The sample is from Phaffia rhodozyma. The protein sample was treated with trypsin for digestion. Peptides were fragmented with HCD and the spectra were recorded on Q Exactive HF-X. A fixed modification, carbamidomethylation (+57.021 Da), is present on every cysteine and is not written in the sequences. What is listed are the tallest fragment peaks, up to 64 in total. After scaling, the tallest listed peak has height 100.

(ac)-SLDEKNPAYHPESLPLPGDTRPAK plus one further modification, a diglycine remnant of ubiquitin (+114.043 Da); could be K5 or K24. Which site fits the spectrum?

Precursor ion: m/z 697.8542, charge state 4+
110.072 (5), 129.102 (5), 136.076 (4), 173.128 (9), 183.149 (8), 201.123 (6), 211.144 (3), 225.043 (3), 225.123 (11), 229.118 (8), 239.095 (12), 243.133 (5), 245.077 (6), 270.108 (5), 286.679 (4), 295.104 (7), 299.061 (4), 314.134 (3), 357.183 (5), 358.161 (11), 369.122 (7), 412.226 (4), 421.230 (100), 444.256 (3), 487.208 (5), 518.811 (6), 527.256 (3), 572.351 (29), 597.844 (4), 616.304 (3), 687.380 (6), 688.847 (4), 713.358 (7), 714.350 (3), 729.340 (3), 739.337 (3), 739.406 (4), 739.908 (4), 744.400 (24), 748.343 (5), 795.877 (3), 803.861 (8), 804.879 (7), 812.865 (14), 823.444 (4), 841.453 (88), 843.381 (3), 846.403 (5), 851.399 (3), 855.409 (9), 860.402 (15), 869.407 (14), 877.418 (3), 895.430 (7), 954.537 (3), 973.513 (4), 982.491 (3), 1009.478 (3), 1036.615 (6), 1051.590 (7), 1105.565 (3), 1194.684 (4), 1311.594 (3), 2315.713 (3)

Modification at K5 explains y8²⁺ at 421.230, y5 at 572.351 and y8 at 841.453; modification at K24 does not. The site of modification is K5; the peptide is (ac)-SLDEK(gg)NPAYHPESLPLPGDTRPAK.

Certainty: 0.99
Matched peaks:
mz,ion
572.351,y5
286.679,y5²⁺
687.380,y6
744.400,y7
841.453,y8
421.230,y8²⁺
954.537,y9
1051.590,y10
739.406,y14²⁺
973.513,y18²⁺
243.133,b2
358.161,b3
487.208,b4
729.340,b5
843.381,b6
1311.594,b10
812.865,b13²⁺
869.407,b14²⁺
129.102,y1-H2O
201.123,y2-NH3
823.444,y8-H2O
412.226,y8-H2O²⁺
225.123,b2-H2O
803.861,b13-H2O²⁺
860.402,b14-H2O²⁺
183.149,int. LP-CO
211.144,int. LP
229.118,int. LD
245.077,int. DE
270.108,int. PGD
314.134,int. PES
527.256,int. PGDTR
110.072,H immonium
136.076,Y immonium
739.908,y14²⁺+i